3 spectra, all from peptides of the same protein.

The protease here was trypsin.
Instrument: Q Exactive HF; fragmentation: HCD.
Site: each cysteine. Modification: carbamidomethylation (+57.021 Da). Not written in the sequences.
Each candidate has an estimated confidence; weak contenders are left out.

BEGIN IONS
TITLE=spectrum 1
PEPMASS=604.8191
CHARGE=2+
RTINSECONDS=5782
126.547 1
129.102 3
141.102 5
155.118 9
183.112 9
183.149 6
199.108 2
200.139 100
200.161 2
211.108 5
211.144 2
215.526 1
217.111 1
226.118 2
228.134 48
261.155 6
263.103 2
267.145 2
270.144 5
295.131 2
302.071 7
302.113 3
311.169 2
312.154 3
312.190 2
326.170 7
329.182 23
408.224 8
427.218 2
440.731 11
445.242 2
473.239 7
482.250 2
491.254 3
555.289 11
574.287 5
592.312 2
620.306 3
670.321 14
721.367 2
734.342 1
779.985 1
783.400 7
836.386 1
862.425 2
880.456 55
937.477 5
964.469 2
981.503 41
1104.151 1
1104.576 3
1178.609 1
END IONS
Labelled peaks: y2 +NK at 261.155 | y3 +F at 408.224 | y4 +F at 555.289 | y5 +D at 670.321 | y6 +I at 783.400 | y7 +P at 880.456 | y7^2 at 440.731 | y8 +T at 981.503 | y8^2 at 491.254 | b2 +NI at 228.134 | b3 +T at 329.182 | y1-18 at 129.102 | y8-17 at 964.469 | y8-18^2 at 482.250 | b2-17 at 211.108 | b3-18 at 311.169 | b3-17 at 312.154 | a2 at 200.139 | internal PI-28 at 183.149 | internal TP at 199.108 | internal PI at 211.144 | internal DF at 263.103 | internal ITP at 312.190 | internal PID at 326.170 | internal TPID at 427.218 | internal PIDF at 473.239 | internal PIDFF at 620.306
Top candidate: NITPIDFFNK - high, 99%

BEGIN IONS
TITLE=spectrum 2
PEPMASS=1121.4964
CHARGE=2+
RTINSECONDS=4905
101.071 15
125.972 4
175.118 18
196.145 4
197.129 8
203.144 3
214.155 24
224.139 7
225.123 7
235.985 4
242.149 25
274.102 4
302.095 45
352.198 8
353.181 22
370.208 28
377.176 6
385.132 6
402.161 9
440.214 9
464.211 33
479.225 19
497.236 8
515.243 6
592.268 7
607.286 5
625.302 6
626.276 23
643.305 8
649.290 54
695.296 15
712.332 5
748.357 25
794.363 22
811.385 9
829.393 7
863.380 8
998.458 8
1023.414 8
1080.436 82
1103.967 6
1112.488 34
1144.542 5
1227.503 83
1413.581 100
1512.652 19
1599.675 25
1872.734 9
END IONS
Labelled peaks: y1 +R at 175.118 | y3 +SD at 377.176 | y4 +S at 464.211 | y5 +Q at 592.268 | y6 +G at 649.290 | y7 +V at 748.357 | y8 +D at 863.380 | y9 +C at 1023.414 | y10 +G at 1080.436 | y11 +F at 1227.503 | y12 +W at 1413.581 | y13 +V at 1512.652 | y14 +S at 1599.675 | b2 +QL at 242.149 | b3 +Q at 370.208 | b6 +SGE at 643.305 | b2-18 at 224.139 | b2-17 at 225.123 | b3-18 at 352.198 | b3-17 at 353.181 | b4-17 at 440.214 | b5-17 at 497.236 | b6-17 at 626.276 | b8-18 at 811.385 | b9-17 at 998.458 | b10-18 at 1144.542 | a1 at 101.071 | a2 at 214.155 | precursor-18^2 at 1112.488 | internal SGE at 274.102 | internal QSGE at 402.161
Top candidate: QLQSGESVWFGCDVGQSSDR - high, 99%

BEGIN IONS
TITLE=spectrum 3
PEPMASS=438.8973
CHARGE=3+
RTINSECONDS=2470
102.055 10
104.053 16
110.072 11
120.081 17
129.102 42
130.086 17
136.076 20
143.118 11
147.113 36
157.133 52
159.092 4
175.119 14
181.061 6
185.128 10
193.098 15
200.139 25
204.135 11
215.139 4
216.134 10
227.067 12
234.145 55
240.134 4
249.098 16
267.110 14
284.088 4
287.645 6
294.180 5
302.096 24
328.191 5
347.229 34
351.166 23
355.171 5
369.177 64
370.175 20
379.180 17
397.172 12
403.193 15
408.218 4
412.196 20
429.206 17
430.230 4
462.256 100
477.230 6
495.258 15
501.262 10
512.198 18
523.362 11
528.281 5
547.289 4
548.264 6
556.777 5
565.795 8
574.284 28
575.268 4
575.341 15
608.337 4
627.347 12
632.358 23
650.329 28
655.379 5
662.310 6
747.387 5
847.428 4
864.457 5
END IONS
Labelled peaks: y1 +K at 147.113 | y2 +F at 294.180 | y3 +N at 408.218 | y4 +S at 495.258 | y5 +L at 608.337 | y7 +QQ at 864.457 | y8^2 +H at 501.262 | b2 +AI at 185.128 | y1-18 at 129.102 | y1-17 at 130.086 | y7-17 at 847.428 | y9-18^2 at 556.777 | a2 at 157.133 | imm E at 102.055 | imm H at 110.072 | imm F at 120.081
Top candidate: AIEHQQLSNFK - high, 99%

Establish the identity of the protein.
Aminopeptidase (BSQ49_02740, A0A3S6QNL7, Liquorilactobacillus hordei).

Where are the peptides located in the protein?
AIEHQQLSNFK (4-14), NITPIDFFNK (243-252), QLQSGESVWFGCDVGQSSDR (309-328).

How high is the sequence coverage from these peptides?
41 of the 444 residues, or 9%.